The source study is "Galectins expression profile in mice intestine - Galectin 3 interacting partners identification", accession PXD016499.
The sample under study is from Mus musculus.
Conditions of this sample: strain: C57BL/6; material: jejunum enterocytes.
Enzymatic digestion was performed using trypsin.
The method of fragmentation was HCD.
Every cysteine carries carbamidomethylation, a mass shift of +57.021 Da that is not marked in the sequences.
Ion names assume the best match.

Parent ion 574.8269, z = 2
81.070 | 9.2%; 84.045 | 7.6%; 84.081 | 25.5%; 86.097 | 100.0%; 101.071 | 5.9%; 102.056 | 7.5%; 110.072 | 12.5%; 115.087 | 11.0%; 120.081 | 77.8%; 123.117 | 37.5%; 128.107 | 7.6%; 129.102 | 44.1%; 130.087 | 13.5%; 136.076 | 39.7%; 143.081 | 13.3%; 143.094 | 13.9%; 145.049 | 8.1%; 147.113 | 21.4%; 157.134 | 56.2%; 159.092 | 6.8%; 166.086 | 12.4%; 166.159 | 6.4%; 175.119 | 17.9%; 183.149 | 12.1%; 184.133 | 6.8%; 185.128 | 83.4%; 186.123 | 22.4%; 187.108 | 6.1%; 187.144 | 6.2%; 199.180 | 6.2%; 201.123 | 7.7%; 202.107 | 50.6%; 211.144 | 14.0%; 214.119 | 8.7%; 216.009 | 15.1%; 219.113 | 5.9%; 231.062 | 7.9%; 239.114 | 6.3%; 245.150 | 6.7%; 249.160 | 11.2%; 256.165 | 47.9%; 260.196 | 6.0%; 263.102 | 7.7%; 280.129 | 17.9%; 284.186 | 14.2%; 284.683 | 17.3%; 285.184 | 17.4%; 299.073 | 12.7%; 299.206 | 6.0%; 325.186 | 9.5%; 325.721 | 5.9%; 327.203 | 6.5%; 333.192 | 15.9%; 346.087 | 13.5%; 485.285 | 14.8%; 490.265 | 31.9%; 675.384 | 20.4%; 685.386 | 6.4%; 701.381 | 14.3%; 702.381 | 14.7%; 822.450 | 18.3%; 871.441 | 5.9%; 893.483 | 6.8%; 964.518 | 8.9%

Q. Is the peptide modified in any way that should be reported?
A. The answer is no.

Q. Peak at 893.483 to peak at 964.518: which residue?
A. Difference 71.035, in line with alanine (A) (residue mass 71.037).

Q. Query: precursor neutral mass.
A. Result 1147.639 Da; calc: (m/z − 1.00728) × 2.

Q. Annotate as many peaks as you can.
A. 86.097 -> imm L/I | 185.128 -> b2 | 120.081 -> imm F | 157.134 -> a2 | 256.165 -> b3 | 490.265 -> y4 | 84.081 -> imm K-NH3 | 186.123 -> internal GK | 675.384 -> y6 | 822.450 -> y7 | 280.129 -> y2 | 333.192 -> internal FGK | 211.144 -> internal PI | 143.081 -> internal AA | 166.086 -> y1 | 183.149 -> internal PI-CO | 115.087 -> internal AA-CO | 325.186 -> internal PIN | 964.518 -> y9 | 214.119 -> internal AAA | 263.102 -> y2-NH3 | 893.483 -> y8 | 327.203 -> b4 | 299.206 -> a4 | 219.113 -> internal AF

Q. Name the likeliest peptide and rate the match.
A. LAAAFGKPINF
Confidence: high
Alternatives: none

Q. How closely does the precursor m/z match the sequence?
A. Expected m/z 574.8268; deviation +0.2 ppm.